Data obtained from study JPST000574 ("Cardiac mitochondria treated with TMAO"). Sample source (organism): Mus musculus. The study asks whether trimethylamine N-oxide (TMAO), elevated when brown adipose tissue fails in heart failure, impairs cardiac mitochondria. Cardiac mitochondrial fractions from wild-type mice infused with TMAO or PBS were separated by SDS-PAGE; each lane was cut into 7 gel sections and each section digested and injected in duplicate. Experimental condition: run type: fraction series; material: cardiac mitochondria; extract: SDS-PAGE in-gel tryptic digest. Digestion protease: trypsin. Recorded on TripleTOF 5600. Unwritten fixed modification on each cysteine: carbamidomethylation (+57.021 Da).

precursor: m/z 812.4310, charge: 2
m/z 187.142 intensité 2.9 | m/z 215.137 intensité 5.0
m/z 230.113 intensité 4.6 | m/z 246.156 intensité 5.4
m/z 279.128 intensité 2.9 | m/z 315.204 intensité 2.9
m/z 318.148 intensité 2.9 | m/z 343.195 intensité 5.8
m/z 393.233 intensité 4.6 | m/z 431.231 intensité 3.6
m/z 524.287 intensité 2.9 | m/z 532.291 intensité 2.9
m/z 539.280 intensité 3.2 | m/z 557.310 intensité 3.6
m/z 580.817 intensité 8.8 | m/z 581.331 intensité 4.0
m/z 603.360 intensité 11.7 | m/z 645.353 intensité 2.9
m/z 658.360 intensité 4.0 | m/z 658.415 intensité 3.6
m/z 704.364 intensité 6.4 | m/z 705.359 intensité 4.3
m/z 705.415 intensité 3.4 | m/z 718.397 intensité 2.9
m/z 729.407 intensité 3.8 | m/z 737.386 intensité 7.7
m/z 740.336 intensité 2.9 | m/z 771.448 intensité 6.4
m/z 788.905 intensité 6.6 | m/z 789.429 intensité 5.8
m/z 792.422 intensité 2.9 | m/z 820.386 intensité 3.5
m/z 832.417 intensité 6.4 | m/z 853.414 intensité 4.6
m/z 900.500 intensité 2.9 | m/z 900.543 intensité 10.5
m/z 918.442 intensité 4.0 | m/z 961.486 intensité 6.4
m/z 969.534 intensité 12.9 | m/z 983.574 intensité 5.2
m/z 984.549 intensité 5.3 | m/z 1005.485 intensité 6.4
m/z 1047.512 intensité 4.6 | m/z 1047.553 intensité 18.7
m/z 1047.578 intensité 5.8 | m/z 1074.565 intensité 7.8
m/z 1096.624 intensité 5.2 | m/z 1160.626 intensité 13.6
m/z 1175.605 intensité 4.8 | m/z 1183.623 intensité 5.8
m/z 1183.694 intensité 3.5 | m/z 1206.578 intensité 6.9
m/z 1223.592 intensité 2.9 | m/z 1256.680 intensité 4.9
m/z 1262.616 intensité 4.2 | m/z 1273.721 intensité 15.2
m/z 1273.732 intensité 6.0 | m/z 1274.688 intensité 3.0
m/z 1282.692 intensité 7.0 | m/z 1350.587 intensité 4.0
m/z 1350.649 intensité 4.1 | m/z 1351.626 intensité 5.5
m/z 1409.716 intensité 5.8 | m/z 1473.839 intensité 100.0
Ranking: {"TIFSTLENDPLFAR": "good"}
Modifications: none
Formula: C74H114N18O23
Calculated monoisotopic mass: 1622.8304 Da
Precursor mass error: +10.5 ppm
Bond coverage: 9 of 13
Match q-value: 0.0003
Organism: Mus musculus
Neutral mass: 1622.847 Da
Residues the ladder does not order: T1-I2, P10-F12, A13-R14
Peak labels: 603.360 [y(5)], 1074.565 [y(9)], 961.486 [y(8)], 832.417 [y(7)], 1409.716 [y(12)], 246.156 [y(2)], 215.137 [b(2)], 1175.605 [y(10)], 705.359 [y(12)^2+], 1262.616 [y(11)], 431.231 [b(4)-18], 187.142 [a(2)], 718.397 [y(6)], 645.353 [b(6)-18], 792.422 [b(7)]